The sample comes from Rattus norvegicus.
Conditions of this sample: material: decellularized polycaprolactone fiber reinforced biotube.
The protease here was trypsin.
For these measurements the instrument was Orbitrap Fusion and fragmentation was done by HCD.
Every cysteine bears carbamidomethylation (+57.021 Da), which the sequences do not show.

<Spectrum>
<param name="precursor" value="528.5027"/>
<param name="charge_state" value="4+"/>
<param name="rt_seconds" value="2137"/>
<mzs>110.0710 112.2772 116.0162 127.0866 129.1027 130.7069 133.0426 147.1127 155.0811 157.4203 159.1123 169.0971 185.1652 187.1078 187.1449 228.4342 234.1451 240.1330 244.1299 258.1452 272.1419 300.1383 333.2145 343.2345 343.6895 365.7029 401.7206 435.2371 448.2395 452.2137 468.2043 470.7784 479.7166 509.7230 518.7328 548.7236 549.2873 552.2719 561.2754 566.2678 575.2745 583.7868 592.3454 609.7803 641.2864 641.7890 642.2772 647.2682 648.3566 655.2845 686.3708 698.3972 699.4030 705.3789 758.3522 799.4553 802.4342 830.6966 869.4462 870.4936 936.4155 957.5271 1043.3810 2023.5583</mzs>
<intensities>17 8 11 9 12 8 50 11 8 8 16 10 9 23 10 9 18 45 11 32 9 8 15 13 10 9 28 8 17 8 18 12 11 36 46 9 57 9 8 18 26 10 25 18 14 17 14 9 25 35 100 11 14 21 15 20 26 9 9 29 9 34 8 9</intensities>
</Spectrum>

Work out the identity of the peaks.
110.07 is immonium H, 129.10 is y(1)-H2O, 133.04 is immonium C(cam), 147.11 is y(1), 187.14 is a(2), 234.15 is y(2), 240.13 is internal GVT-H2O, 258.15 is internal GVT, 333.21 is y(3), 401.72 is y(8)^2+, 448.24 is y(4), 468.20 is b(8)^2+, 509.72 is b(9)-H2O^2+, 518.73 is b(9)^2+, 549.29 is y(5), 566.27 is b(10)-H2O^2+, 575.27 is b(10)^2+, 648.36 is y(6), 655.28 is b(11)^2+, 705.38 is y(7), 802.43 is y(8)

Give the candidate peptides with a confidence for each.
TLHDAMHETLCPGVTDVSK
Confidence in the match: very high

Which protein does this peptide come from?
Collagen alpha-3(VI) chain (Col6a3, A0A8I6AHL9), residues 1812 to 1830; the same sequence is also encoded elsewhere (other genes: 1).